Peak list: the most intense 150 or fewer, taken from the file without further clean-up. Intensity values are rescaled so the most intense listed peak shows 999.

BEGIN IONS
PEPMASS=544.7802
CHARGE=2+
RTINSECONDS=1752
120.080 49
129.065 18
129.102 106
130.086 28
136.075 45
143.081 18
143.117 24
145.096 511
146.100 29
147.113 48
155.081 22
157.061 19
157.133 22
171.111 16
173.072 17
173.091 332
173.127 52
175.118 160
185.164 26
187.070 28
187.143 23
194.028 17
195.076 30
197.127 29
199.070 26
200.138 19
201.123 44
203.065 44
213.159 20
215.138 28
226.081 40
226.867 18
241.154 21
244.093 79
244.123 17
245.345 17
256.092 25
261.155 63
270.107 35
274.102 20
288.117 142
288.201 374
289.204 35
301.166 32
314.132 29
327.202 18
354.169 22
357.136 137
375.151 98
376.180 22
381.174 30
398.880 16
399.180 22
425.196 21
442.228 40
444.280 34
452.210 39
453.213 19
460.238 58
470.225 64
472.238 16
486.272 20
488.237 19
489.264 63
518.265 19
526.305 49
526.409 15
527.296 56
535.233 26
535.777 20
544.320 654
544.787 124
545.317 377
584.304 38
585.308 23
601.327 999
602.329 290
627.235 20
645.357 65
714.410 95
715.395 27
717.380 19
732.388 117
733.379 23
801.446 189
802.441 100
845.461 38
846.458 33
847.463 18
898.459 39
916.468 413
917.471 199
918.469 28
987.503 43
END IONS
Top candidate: TADSLPTDLR
Confidence in the match: near certain
Competing matches: nothing close
Modified residues: none; Chemical formula: C45H77N13O18; Precursor error: -4.7 ppm; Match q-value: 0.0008; Protein match: CED-5 (ced-5, G5EEN3); Position in protein: 1483-1492; Taxon: Caenorhabditis elegans; Precursor neutral mass: 1087.546 Da; Stretches of unproven order: P6-D8
What each peak is:
145.096 → a2
146.100 → a2 13C
155.081 → b2-H2O
173.091 → b2
173.127 → SL-CO internal
175.118 → y1
187.070 → AD internal
201.123 → SL internal
203.065 → DS internal
256.092 → ADS-H2O internal
270.107 → b3-H2O
274.102 → ADS internal
288.117 → b3
288.201 → y2
289.204 → y2 13C
301.166 → y5++
314.132 → PTD internal
357.136 → b4-H2O
375.151 → b4
460.238 → a5
470.225 → b5-H2O
488.237 → b5
535.777 → p-H2O++
584.304 → y5-NH3
585.308 → y5-NH3 13C
601.327 → y5
602.329 → y5 13C
714.410 → y6
801.446 → y7
898.459 → y8-H2O
916.468 → y8
917.471 → y8 13C
918.469 → y8 13C2
987.503 → y9

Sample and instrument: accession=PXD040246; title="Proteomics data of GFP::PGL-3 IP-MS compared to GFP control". The biological source of the sample is Caenorhabditis elegans. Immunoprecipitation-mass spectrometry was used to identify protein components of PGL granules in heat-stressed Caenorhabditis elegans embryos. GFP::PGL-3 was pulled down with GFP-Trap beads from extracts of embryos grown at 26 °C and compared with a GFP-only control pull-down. Sample details: material: embryos; treatment: heat stress (26 °C); extract: GFP-Trap immunoprecipitation. Enzyme: trypsin. Peptides were fragmented with HCD and the spectra were recorded on Orbitrap Exploris 480.